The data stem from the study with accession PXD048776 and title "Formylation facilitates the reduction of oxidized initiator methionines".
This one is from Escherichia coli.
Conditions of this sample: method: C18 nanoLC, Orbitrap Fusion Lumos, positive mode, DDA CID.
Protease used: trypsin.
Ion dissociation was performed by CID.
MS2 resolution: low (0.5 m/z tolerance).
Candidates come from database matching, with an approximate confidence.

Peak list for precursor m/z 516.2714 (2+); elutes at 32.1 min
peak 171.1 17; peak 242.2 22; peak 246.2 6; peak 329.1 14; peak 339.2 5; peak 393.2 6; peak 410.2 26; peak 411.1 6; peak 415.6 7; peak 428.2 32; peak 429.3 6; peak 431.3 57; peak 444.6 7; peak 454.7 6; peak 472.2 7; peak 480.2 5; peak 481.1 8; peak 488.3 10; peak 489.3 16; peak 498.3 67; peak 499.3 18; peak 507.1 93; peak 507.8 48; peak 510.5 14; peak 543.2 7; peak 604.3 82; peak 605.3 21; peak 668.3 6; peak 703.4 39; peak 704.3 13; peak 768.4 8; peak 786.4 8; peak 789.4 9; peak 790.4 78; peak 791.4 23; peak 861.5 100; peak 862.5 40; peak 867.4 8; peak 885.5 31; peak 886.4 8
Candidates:
1) GIASVDDQVK	0.99
PTMs: none; Chemical formula: C43H74N12O17; Precursor mass error: -1.2 ppm; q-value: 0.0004; Protein: Potassium binding protein Kbp (kbp, P0ADE6); Residues: 79-88; Taxon: Escherichia coli; Neutral mass: 1030.528 Da; Stretches of unproven order: G1-I2, D7-Q8
Fragment annotation: 171.1 -> b2 | 242.2 -> b3 | 246.2 -> y2 | 329.1 -> b4 | 410.2 -> b5-H2O | 411.1 -> b5-H2O 13C | 428.2 -> b5 | 429.3 -> b5 13C | 431.3 -> y8(2+) | 472.2 -> y4-NH3 | 489.3 -> y4 | 507.1 -> p-H2O(2+) | 543.2 -> b6 | 604.3 -> y5 | 605.3 -> y5 13C | 703.4 -> y6 | 704.3 -> y6 13C | 768.4 -> b8-H2O | 786.4 -> b8 | 790.4 -> y7 | 791.4 -> y7 13C | 861.5 -> y8 | 862.5 -> y8 13C | 867.4 -> b9-H2O | 885.5 -> b9 | 886.4 -> b9 13C